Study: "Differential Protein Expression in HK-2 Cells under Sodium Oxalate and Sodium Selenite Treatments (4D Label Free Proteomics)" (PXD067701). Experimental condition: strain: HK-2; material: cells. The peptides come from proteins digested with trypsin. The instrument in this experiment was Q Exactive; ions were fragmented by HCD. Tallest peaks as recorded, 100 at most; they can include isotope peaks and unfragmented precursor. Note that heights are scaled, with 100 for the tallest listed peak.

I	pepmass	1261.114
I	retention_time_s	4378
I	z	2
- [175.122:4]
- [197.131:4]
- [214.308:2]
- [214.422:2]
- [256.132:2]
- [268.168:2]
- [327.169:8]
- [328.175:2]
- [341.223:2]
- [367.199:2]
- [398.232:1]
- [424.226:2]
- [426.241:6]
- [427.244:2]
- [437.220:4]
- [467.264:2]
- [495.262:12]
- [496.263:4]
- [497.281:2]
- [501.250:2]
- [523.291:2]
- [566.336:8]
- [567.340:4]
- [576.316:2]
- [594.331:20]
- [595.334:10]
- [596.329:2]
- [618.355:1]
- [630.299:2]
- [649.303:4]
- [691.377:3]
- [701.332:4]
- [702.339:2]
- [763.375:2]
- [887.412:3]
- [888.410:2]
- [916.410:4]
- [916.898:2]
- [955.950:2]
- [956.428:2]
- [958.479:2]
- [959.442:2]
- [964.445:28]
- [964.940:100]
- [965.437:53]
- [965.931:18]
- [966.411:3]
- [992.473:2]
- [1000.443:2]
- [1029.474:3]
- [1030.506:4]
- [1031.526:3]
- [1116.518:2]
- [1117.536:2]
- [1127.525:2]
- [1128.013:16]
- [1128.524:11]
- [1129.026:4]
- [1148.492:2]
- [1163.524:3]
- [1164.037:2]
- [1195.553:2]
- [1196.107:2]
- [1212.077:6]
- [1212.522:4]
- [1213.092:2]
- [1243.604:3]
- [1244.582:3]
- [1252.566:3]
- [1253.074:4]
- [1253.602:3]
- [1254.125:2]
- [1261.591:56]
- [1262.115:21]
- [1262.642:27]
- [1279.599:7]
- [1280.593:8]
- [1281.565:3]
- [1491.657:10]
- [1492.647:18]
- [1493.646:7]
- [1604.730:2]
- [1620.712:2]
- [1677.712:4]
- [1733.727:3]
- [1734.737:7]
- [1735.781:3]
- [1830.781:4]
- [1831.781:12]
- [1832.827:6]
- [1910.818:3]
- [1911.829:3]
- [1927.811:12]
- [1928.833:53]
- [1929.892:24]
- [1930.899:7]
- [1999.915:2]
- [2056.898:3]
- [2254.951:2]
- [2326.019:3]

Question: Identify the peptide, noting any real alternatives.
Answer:
- VPAPTGAPPGGQPDYSAAWAEYYR (99%)

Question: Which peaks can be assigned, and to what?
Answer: 175.122 = y1 | 197.131 = b2 | 256.132 = int PTG | 268.168 = b3 | 327.169 = int APTG | 328.175 = int APTG 13C | 367.199 = int PAPT | 424.226 = int PAPTG | 437.220 = int PPGGQ | 495.262 = int PAPTGA | 496.263 = int PAPTGA 13C | 501.250 = y3 | 523.291 = b6 | 566.336 = a7 | 567.340 = a7 13C | 576.316 = b7-H2O | 594.331 = b7 | 595.334 = b7 13C | 630.299 = y4 | 691.377 = b8 | 701.332 = y5 | 702.339 = y5 13C | 887.412 = y6 | 888.410 = y6 13C | 964.445 = y17^2 | 1029.474 = y8 | 1116.518 = y9 | 1127.525 = y21^2 | 1279.599 = y10 | 1280.593 = y10 13C | 1491.657 = y12

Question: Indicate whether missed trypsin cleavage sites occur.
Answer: Zero.

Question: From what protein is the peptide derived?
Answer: Far upstream element-binding protein 1 (FUBP1, Q96AE4), residues 597 to 620.

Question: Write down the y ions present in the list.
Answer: y1, y3, y4, y5, y6, y8, y9, y10, y12, y17 and y21.

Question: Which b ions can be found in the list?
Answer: b2, b3, b6, b7 and b8.